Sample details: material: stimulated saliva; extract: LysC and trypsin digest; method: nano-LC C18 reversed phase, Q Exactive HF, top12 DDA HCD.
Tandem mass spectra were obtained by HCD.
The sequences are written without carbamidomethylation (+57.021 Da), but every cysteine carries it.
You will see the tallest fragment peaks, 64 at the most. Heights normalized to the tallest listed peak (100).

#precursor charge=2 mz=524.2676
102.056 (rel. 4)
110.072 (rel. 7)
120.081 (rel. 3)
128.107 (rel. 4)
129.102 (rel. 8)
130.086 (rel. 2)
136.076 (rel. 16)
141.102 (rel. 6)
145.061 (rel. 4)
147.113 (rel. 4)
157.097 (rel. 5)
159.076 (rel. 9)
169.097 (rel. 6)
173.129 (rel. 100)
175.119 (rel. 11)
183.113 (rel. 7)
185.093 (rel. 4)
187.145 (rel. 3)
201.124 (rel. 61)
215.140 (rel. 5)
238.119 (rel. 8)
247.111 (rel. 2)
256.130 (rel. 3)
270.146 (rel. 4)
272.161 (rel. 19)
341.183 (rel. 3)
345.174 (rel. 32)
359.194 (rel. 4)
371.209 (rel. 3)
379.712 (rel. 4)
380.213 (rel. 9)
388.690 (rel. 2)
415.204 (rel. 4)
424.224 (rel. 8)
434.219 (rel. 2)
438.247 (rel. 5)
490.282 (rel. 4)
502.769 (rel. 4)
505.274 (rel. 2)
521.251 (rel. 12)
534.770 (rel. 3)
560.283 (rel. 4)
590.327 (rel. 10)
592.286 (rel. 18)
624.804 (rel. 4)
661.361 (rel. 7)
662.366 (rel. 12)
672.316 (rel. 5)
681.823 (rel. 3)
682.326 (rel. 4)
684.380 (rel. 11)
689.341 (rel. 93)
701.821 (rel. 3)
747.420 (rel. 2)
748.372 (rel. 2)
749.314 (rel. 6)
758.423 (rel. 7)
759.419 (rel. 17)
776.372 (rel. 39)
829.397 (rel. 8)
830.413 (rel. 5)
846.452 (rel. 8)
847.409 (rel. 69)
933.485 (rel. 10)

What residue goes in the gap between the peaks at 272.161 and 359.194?
Spacing 87.033 -> serine (S), residue mass 87.032.

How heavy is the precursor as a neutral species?
Take the m/z, subtract 1.00728, multiply what remains by 2, and you get 1046.521 Da.

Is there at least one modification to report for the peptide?
The answer is no.

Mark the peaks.
y1 +R 175.119; y3 +VC 434.219; y4 +S 521.251; y5 +A 592.286; y6 +P 689.341; y6++ 345.174; y7 +S 776.372; y7++ 388.690; y8 +A 847.409; b2 +SL 201.124; b3 +A 272.161; b4 +S 359.194; y6-NH3 672.316; y8-H2O 829.397; y8-H2O++ 415.204; b2-H2O 183.113; b4-H2O 341.183; a2 173.129; PA-CO internal 141.102; SP-CO internal 157.097; AS internal 159.076; PA internal 169.097; SP internal 185.093; ASP-H2O internal 238.119; ASP internal 256.130

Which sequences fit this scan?
SLASPASVCR
Probability: 99%
Other candidates: none

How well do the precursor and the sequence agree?
m/z (calc) = 524.2662; error = +2.6 ppm.

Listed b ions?
b2, b3 and b4.